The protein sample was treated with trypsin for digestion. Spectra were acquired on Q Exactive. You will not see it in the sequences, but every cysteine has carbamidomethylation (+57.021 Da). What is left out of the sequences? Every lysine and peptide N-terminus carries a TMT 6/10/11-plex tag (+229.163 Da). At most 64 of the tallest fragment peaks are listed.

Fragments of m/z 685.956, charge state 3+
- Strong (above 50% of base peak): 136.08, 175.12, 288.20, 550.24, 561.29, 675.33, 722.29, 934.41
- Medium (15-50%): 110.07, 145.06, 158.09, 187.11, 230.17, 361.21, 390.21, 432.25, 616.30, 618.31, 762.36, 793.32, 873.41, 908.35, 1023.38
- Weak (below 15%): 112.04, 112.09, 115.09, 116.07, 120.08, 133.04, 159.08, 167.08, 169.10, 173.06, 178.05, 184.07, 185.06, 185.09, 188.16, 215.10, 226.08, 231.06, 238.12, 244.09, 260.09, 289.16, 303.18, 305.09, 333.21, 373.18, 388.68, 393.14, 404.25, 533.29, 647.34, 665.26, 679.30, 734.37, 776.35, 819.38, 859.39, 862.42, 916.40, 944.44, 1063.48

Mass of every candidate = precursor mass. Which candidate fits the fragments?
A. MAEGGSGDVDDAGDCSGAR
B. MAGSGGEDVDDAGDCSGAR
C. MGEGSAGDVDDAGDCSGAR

A fits best.

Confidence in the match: secure, 99%
Annotated peaks:
R-NH3 immonium: 112.09
C(cam) immonium: 133.04
GS internal: 145.06
y1-NH3: 158.09
GD internal: 173.06
y1: 175.12
DV-CO internal: 187.11
DV internal: 215.10
EGG-H2O internal: 226.08
tag ion: 230.17
DD internal: 231.06
EGG internal: 244.09
SGD internal: 260.09
y3: 303.18
CSG internal: 305.09
a1: 333.21
b1: 361.21
y4-NH3: 373.18
y4: 390.21
a2: 404.25
b2: 432.25
a3: 533.29
y5: 550.24
b3: 561.29
b4: 618.31
a5: 647.34
y6: 665.26
b5: 675.33
y7: 722.29
a6: 734.37
b6: 762.36
y8: 793.32
b7: 819.38
y9: 908.35
b8-H2O: 916.40
b8: 934.41
y10: 1023.38